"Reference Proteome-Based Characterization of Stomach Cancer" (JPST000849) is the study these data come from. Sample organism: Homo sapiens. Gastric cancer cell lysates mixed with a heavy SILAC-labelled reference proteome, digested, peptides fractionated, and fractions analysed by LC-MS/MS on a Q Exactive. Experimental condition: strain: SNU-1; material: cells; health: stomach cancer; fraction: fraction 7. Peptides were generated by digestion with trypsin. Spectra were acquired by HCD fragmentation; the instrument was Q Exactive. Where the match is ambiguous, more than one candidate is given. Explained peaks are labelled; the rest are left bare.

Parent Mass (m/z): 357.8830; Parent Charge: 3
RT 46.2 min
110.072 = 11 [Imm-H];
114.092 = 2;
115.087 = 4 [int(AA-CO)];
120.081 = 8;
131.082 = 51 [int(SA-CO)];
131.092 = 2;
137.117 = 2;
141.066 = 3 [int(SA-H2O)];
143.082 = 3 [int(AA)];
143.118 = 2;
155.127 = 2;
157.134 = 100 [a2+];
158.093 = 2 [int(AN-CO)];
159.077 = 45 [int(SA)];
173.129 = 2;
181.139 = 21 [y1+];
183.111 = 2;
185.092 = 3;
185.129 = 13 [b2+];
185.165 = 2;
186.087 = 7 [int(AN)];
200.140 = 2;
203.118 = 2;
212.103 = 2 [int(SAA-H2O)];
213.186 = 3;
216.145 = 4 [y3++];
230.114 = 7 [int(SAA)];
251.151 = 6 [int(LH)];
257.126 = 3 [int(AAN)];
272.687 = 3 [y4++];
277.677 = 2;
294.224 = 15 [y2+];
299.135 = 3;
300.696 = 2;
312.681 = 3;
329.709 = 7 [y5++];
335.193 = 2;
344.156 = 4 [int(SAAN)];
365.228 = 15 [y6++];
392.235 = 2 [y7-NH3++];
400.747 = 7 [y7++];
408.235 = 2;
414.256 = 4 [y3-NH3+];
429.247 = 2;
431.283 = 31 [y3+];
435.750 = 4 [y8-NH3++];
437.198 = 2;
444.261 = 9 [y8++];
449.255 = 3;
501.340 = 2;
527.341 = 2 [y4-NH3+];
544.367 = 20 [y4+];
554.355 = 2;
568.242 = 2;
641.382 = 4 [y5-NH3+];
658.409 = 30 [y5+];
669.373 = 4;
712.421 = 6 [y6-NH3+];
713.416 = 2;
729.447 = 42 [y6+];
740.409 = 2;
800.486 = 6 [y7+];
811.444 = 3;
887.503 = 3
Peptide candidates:
  AISAANLHLR[Label:13C(6)]: 0.99
Theoretical neutral mass: 1070.6292 Da
Precursor mass error: -1.9 ppm
Share of listed intensity explained: 87%
Backbone bonds with an ion: 8 of 9
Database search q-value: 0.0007
Precursor neutral mass: 1070.627 Da
Residues whose order the peaks leave open: A1-I2